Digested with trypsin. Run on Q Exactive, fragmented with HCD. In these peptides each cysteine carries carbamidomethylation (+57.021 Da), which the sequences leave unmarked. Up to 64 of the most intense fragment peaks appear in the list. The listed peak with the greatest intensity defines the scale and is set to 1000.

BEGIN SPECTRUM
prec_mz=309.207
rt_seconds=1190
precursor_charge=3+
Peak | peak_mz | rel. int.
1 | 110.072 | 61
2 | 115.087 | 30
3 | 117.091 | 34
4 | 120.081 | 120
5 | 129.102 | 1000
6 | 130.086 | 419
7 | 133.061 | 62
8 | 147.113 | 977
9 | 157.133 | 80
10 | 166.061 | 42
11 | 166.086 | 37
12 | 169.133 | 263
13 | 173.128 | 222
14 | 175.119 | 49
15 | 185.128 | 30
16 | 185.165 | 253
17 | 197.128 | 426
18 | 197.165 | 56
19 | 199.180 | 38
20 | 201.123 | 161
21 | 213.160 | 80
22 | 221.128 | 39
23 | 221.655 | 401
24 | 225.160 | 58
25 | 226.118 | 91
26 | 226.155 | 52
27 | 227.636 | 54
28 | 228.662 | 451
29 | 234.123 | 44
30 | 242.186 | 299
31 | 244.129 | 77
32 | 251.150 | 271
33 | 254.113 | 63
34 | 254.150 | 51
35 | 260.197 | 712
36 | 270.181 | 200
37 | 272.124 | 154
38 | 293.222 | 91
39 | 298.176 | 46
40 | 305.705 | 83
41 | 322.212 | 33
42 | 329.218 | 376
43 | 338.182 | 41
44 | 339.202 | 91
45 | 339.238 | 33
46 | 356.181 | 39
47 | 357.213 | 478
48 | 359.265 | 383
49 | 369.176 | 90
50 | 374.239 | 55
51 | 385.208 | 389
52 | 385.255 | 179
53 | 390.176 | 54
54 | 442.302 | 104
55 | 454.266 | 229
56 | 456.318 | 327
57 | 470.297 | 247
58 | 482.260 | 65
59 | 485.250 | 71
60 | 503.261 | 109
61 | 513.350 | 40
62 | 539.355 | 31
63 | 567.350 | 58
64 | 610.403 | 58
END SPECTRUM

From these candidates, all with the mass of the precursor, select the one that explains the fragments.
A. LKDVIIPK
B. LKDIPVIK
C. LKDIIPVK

It's B: LKDIPVIK.

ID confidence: secure, 99%
Annotation: y1-H2O (129.10) | y1-NH3 (130.09) | y1 (147.11) | internal PV-CO (169.13) | internal VI-CO (185.17) | internal PV (197.13) | internal VI (213.16) | b2-NH3 (225.16) | y4^2 (228.66) | b2 (242.19) | internal KD (244.13) | y2 (260.20) | a3 (329.22) | b3-H2O (339.20) | b3 (357.21) | y3 (359.27) | a4 (442.30) | internal KDIP (454.27) | y4 (456.32) | b4 (470.30) | a5 (539.36) | b5 (567.35)